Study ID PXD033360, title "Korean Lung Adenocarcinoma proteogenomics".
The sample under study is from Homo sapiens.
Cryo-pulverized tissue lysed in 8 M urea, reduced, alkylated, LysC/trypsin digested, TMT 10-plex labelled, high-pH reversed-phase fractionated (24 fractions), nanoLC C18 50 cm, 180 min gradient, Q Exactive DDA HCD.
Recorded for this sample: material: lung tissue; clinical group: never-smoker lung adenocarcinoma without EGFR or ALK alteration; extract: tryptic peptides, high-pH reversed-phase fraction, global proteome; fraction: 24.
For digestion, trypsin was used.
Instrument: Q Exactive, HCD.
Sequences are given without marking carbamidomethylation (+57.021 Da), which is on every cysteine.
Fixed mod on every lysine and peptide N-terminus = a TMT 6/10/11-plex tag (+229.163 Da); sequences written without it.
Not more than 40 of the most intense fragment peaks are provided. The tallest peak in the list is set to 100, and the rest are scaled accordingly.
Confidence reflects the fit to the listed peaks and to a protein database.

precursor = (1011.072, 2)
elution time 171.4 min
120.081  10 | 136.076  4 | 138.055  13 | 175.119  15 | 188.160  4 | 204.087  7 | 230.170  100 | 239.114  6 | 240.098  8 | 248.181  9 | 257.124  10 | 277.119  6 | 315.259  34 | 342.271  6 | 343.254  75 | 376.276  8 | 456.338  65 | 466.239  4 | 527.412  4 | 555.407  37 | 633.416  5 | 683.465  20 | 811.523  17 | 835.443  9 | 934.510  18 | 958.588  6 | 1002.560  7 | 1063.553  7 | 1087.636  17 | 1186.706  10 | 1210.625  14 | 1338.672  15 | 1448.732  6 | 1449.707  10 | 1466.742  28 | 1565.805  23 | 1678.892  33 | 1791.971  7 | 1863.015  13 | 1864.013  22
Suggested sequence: ILVQQFEVQLQQYR
How sure: 0.99
Modifications: only the fixed ones
Formula: C90[13C]4H150N23[15N]O25
Matched intensity: 85%
Protein match: Nucleoporin p58/p45 (NUP58, Q9BVL2)
Protein positions: 348-361
Neutral mass: 2020.129 Da
Annotation:
120.081 → imm. F
136.076 → imm. Y
175.119 → y1
230.170 → tag ion
257.124 → int QQ
277.119 → int FE
315.259 → a1
343.254 → b1
456.338 → b2
466.239 → y3
527.412 → a3
555.407 → b3
683.465 → b4
811.523 → b5
835.443 → y6
934.510 → y7
958.588 → b6
1002.560 → prec-NH3 2+
1063.553 → y8
1087.636 → b7
1186.706 → b8
1210.625 → y9
1338.672 → y10
1448.732 → y11-H2O
1449.707 → y11-NH3
1466.742 → y11
1565.805 → y12
1678.892 → y13